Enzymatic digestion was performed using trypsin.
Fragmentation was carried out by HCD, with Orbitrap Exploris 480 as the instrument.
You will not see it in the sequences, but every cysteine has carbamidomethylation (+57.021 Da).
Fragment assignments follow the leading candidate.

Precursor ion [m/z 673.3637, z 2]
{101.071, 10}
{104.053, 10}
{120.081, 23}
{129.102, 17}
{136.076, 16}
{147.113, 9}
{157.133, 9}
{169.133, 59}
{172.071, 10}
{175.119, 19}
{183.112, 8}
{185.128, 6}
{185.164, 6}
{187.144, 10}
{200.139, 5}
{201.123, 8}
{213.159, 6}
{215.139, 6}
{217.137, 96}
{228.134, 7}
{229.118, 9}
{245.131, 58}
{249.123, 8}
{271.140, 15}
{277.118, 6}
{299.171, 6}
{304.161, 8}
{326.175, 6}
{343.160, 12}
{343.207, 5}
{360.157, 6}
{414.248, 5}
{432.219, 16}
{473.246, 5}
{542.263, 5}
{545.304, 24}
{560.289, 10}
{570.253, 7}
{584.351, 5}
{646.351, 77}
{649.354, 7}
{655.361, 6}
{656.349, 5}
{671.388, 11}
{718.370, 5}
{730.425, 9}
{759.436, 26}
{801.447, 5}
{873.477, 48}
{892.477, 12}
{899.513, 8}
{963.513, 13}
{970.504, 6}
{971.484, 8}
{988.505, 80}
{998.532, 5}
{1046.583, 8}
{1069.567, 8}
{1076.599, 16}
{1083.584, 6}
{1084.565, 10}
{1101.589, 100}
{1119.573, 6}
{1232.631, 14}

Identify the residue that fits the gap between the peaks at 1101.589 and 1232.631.
The distance between the peaks is 131.042, which fits the residue mass of methionine (M), 131.040.

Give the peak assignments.
y1 +R (175.119); y2 +E (304.161); y3 +Q (432.219); y4 +L (545.304); y5 +T (646.351); y6 +L (759.436); y7 +N (873.477); y8 +D (988.505); y9 +L (1101.589); y10 +M (1232.631); b2 +LM (245.131); b4 +LD (473.246); y8-17 (971.484); y9-18 (1083.584); y9-17 (1084.565); b5-17 (570.253); a2 (217.137); int LT-28 (187.144); int NL-28 (200.139); int LD-28 (201.123); int LT (215.139); int NL (228.134); int LD (229.118); int LDN (343.160); int MLD (360.157); imm(Q) (101.071); imm(M) (104.053)

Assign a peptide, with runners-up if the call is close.
LMLDNLTLQER
Confidence in the match: high, 99%
Alternative assignments: none
Apparently also in the isolation window: NGVLAGYPLDSLK [z=2] - y1 (147.113); b2 (172.071); b3 (271.140); y8 (892.477); y9 (963.513); y10 (1076.599)